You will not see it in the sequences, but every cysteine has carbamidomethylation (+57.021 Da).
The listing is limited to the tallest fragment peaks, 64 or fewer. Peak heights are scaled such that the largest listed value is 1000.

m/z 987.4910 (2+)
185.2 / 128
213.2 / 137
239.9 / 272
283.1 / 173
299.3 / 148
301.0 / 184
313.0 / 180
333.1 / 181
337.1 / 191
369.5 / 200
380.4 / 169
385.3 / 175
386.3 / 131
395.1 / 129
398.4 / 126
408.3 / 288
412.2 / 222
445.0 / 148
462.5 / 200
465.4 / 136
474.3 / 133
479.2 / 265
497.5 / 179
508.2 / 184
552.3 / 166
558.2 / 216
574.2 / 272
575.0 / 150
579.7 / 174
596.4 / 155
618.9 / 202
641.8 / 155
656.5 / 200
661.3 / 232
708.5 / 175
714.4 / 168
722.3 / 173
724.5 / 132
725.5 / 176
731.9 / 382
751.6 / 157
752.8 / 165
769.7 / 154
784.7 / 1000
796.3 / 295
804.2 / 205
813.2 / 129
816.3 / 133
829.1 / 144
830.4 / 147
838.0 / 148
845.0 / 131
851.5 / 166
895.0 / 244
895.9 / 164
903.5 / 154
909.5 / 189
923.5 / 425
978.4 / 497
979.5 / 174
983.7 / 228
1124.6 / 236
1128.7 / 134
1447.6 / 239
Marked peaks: 978.4 = precursor-H2O^2, 923.5 = y_17^2, 895.0 = y_16^2, 1447.6 = y_13, 1124.6 = y_10, 301.0 = b_3, 333.1 = y_3, 283.1 = b_3-H2O, 1128.7 = b_10, 724.5 = y_13^2
Sequence: KGDILGHEFMGEVVETGR, 0.90
Molecular formula: C85H136N24O28S
Theoretical neutral mass: 1972.9677 Da
Precursor error: -0.1 ppm
Intensity explained: 19%
Bond coverage: 7 of 17
Neutral mass: 1972.967 Da

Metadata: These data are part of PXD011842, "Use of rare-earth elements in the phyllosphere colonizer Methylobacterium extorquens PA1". Sample origin: Methylorubrum extorquens PA1. The proteins were cleaved with trypsin. Spectra were recorded on Orbitrap Fusion using HCD fragmentation. Fragment masses are of low resolution, good to about 0.5 m/z.